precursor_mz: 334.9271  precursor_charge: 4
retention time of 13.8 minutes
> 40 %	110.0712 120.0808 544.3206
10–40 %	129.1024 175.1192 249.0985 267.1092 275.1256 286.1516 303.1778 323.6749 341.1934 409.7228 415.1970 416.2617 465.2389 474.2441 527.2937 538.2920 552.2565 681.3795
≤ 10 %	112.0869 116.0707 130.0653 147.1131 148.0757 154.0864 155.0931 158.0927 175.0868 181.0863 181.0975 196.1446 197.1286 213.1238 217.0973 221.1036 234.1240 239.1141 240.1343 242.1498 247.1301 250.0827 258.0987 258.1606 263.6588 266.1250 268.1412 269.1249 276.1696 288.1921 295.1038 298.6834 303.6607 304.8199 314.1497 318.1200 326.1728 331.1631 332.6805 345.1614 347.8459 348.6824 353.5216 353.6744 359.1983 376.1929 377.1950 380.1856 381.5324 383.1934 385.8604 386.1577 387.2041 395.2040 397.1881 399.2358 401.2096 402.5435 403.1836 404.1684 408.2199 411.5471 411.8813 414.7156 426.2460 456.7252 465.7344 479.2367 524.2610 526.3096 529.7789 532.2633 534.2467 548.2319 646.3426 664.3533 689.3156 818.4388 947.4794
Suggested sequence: NFKEHHQLQR (99%)
Monoisotopic mass: 1335.6796 Da
Share of listed intensity explained: 69%
Backbone bonds with an ion: 9 of 9
Protein match: Dehydrogenase/reductase SDR family member 2, mitochondrial (DHRS2, Q13268)
Location: 235-244
Neutral mass: 1335.679 Da
What each peak is: H immonium at 110.0712 | R-NH3 immonium at 112.0869 | F immonium at 120.0808 | y1-NH3 at 158.0927 | y1 at 175.1192 | a2 at 234.1240 | internal-EH-CO at 239.1141 | internal-QL at 242.1498 | internal-HH-CO at 247.1301 | internal-EH-H2O at 249.0985 | internal-HQ at 266.1250 | internal-EH at 267.1092 | internal-HH at 275.1256 | internal-FK at 276.1696 | y2-NH3 at 286.1516 | y2 at 303.1778 | y5-NH3++ at 332.6805 | y5++ at 341.1934 | y8+++ at 359.1983 | internal-KEH-H2O at 377.1950 | internal-EHH-H2O at 386.1577 | internal-KEH at 395.2040 | b6++ at 397.1881 | y3-NH3 at 399.2358 | y6-NH3++ at 401.2096 | internal-HHQ at 403.1836 | internal-EHH at 404.1684 | y9+++ at 408.2199 | y6++ at 409.7228 | y3 at 416.2617 | y7-H2O++ at 465.2389 | y7-NH3++ at 465.7344 | y7++ at 474.2441 | y4-H2O at 526.3096 | y4-NH3 at 527.2937 | y8-NH3++ at 529.7789 | internal-KEHH at 532.2633 | y8++ at 538.2920 | y4 at 544.3206 | y5-NH3 at 664.3533 | y5 at 681.3795 | y6 at 818.4388 | y7 at 947.4794

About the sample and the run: Sample origin: Homo sapiens. Protease: trypsin. Fragmentation was carried out by HCD.